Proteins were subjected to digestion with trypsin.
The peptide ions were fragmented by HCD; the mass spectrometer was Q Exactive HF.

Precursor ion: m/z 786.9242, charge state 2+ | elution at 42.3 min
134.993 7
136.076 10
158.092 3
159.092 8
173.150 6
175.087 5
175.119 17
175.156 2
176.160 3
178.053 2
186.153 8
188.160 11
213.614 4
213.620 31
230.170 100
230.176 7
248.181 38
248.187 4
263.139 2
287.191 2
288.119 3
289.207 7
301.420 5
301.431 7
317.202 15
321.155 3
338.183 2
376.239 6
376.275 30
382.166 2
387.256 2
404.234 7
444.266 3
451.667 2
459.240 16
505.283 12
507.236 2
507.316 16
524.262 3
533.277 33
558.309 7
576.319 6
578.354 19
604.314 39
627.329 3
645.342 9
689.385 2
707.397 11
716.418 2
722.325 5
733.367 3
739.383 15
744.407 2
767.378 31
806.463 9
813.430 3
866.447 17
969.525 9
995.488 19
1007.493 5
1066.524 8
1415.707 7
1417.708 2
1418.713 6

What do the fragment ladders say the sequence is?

For precursor m/z 786.9242 and charge 2+: neutral mass 1571.834 Da.

The y series is read from the C-terminus and starts from water plus a proton (19.018):
y1 376.275: +357.257 = K(+229.16)
y2 507.316: +131.041 = M
y3 578.354: +71.038 = A
y4 707.397: +129.043 = E
y5 806.463: +99.066 = V
y6 969.525: +163.062 = Y
Between the last y ion and the whole peptide (MH+): 603.32 = a gap, left open

b series, read from the N-terminus, beginning at a proton (1.007):
b1 317.202: +316.195 = S with the terminal +229.16
b2 404.234: +87.032 = S
b3 533.277: +129.043 = E
b4 604.314: +71.037 = A
b5 767.378: +163.064 = Y
b6 866.447: +99.069 = V
b7 995.488: +129.041 = E
b8 1066.524: +71.036 = A
MH+ minus water minus the last b ion: 488.31 = a gap, perhaps K(+229.16) + M

The peptide matched here is (+229.16)-SSEAYVEAMK(+229.16); its mass is calculated as 1571.827 Da.

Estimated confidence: 0.99
Marked peaks:
230.170 → whole tag
604.314 → b4+
533.277 → b3+
767.378 → b5+
376.275 → y1+
995.488 → b7+
578.354 → y3+
866.447 → b6+
507.316 → y2+
739.383 → a5+
317.202 → b1+
505.283 → a3+
707.397 → y4+
136.076 → immonium Y
806.463 → y5+
969.525 → y6+
1066.524 → b8+
404.234 → b2+
289.207 → a1+
376.239 → a2+
576.319 → a4+
288.119 → internal SEA
689.385 → y4-H2O+
263.139 → internal YV